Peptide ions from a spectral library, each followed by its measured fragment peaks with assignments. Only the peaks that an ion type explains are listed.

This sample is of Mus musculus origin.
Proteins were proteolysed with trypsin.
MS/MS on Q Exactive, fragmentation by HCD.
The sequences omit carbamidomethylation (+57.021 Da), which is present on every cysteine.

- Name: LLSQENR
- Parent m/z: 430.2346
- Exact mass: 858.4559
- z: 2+
idx, Peak m/z, Rel. Int., assignment
1, 60.045, 2, S immonium
2, 84.044, 10, E-H2O immonium
3, 86.096, 100, L/I immonium
4, 87.055, 3, N immonium
5, 101.071, 7, Q immonium
6, 102.055, 6, E immonium
7, 112.086, 2, R-NH3 immonium
8, 158.091, 2, y1-NH3
9, 175.118, 16, y1
10, 199.179, 28, a2
11, 227.173, 7, b2
12, 289.159, 6, y2
13, 418.202, 2, y3
14, 546.259, 2, y4
15, 633.290, 29, y5
16, 746.373, 6, y6
ID confidence: very high, 99%

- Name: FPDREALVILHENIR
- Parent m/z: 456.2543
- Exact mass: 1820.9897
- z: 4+
idx, Peak m/z, Rel. Int., assignment
1, 157.133, 2, int. AL-CO
2, 158.092, 2, y1-NH3
3, 175.118, 20, y1
4, 185.127, 2, int. AL
5, 185.164, 11, int. LV-CO
6, 199.180, 6, int. IL-CO
7, 213.086, 2, int. PD
8, 213.159, 7, int. LV
9, 217.133, 4, a2
10, 227.174, 2, int. IL
11, 251.149, 4, int. LH
12, 267.109, 5, int. HE
13, 288.202, 4, y2
14, 334.676, 52, y5(2+)
15, 381.151, 2, int. HEN
16, 385.217, 2, y3-NH3
17, 391.217, 26, y6(2+)
18, 402.244, 16, y3
19, 419.487, 2, y14(4+)
20, 419.738, 2, y14(4+) iso1
21, 447.758, 15, y7(2+)
22, 497.296, 5, y8(2+)
23, 513.276, 3, y4-H2O
24, 526.628, 3, y13(3+)
25, 526.963, 6, y13(3+) iso1
26, 531.286, 56, y4
27, 558.979, 14, y14(3+)
28, 569.264, 13, int. PDREA
29, 651.324, 4, y5-NH3
30, 668.344, 81, y5
31, 682.347, 40, int. PDREAL
32, 716.334, 2, b6
33, 763.420, 2, y6-H2O
34, 764.402, 2, y6-NH3
35, 780.437, 1, y13-H2O(2+)
36, 781.422, 100, y6
37, 829.422, 4, b7
38, 894.505, 47, y7
39, 928.493, 4, b8
40, 993.592, 2, y8
ID confidence: very high, 99%

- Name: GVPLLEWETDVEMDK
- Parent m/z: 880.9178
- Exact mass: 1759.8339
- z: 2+
idx, Peak m/z, Rel. Int., assignment
1, 129.102, 72, a2
2, 130.085, 32, y1-NH3
3, 147.112, 45, y1
4, 159.091, 65, W immonium
5, 254.149, 33, b3
6, 324.227, 46, int. PLL
7, 367.234, 15, b4
8, 393.181, 14, y3
9, 453.271, 39, int. PLLE
10, 522.223, 38, y4
11, 621.292, 37, y5
12, 802.873, 29, y13(2+)
13, 837.361, 62, y7
14, 966.405, 60, y8
15, 1152.476, 100, y9
16, 1281.525, 77, y10
17, 1394.589, 61, y11
ID confidence: high, 90%

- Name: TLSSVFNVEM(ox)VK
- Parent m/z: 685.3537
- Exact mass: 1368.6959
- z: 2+
idx, Peak m/z, Rel. Int., assignment
1, 102.055, 14, E immonium
2, 120.080, 52, F immonium
3, 129.102, 23, y1-H2O
4, 130.086, 21, y1-NH3
5, 147.112, 44, y1
6, 187.143, 100, a2
7, 197.128, 8, b2-H2O
8, 215.138, 49, b2
9, 393.216, 8, y3
10, 522.256, 10, y4
11, 735.363, 8, y6
12, 882.429, 35, y7
13, 1091.560, 13, y10-CH4SO
14, 1155.555, 20, y10
ID confidence: very high, 99%

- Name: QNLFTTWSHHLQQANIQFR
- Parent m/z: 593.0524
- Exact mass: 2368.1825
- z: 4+
idx, Peak m/z, Rel. Int., assignment
1, 175.119, 50, y1
2, 186.087, 13, int. AN
3, 200.138, 23, int. NL-CO
4, 221.127, 15, int. FT-CO
5, 225.097, 28, b2-H2O
6, 226.081, 25, b2-NH3
7, 228.133, 12, int. NL
8, 231.113, 13, int. FT-H2O
9, 233.164, 18, int. LF-CO
10, 242.149, 15, int. LQ
11, 243.109, 23, b2
12, 249.122, 13, int. FT
13, 251.150, 13, int. HL
14, 261.159, 15, int. LF
15, 275.125, 7, int. HH
16, 299.172, 12, int. ANI
17, 322.186, 52, y2
18, 338.181, 17, b3-H2O
19, 339.163, 27, b3-NH3
20, 356.192, 18, b3
21, 433.220, 16, y3-NH3
22, 450.244, 89, y3
23, 486.242, 6, b4-NH3
24, 563.327, 69, y4
25, 604.299, 6, b5
26, 617.791, 15, b10-H2O(2+)
27, 618.291, 16, b10-NH3(2+)
28, 627.837, 12, y10(2+)
29, 674.329, 13, b11-H2O(2+)
30, 677.370, 100, y5
31, 688.337, 22, b6-NH3
32, 696.368, 17, y11(2+)
33, 731.368, 20, y12-NH3(2+)
34, 738.365, 14, b12-H2O(2+)
35, 738.856, 29, b12-NH3(2+)
36, 739.884, 10, y12(2+)
37, 740.384, 11, y12(2+) iso1
38, 747.368, 13, b12(2+)
39, 748.406, 47, y6
40, 802.396, 7, b13-H2O(2+)
41, 802.881, 14, b13-NH3(2+)
42, 832.928, 13, y13(2+)
43, 838.398, 7, b14-NH3(2+)
44, 859.439, 17, y7-NH3
45, 876.463, 26, y7
46, 933.976, 12, y15(2+)
47, 987.492, 16, y8-NH3
48, 1004.513, 20, y8
49, 1007.496, 12, y16(2+)
50, 1100.576, 16, y9-NH3
51, 1117.611, 24, y9
52, 1254.673, 12, y10
ID confidence: very high, 99%